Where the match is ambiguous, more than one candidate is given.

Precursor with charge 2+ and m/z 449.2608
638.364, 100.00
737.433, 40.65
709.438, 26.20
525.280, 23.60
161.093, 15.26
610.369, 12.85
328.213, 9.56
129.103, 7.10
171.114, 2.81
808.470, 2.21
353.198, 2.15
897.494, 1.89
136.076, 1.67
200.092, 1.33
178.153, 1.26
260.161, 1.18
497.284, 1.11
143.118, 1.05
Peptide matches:
1. REAPALVAA - 99%
Chemical formula: C39H68N12O12
Precursor error: -1.0 ppm
Intensity explained: 90%
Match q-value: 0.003
From protein: Protein DENND6A (DENND6A, Q8IWF6)
Measured neutral mass: 896.507 Da
Peak labels:
int. VA-CO: 143.118
y(2): 161.093
int. VA: 171.114
y(3): 260.161
a(5): 497.284
b(5): 525.280
a(6): 610.369
b(6): 638.364
a(7): 709.438
b(7): 737.433
b(8): 808.470

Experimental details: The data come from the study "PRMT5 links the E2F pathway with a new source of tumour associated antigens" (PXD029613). Organism: Homo sapiens. Immunopeptidomics of HLA class I peptides from HCT116 colon cancer cells treated with the PRMT5 inhibitor T1-44 or DMSO vehicle. The aim is to find retained-intron-derived peptides presented on MHC class I after PRMT5 inhibition. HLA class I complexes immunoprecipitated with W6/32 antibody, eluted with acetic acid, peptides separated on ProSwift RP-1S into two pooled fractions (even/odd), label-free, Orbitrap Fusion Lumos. Recorded for this sample: strain: HCT116; material: colon cancer cells. Digestion: none; peptides measured without protease treatment. The mass spectrometer was Orbitrap Fusion Lumos.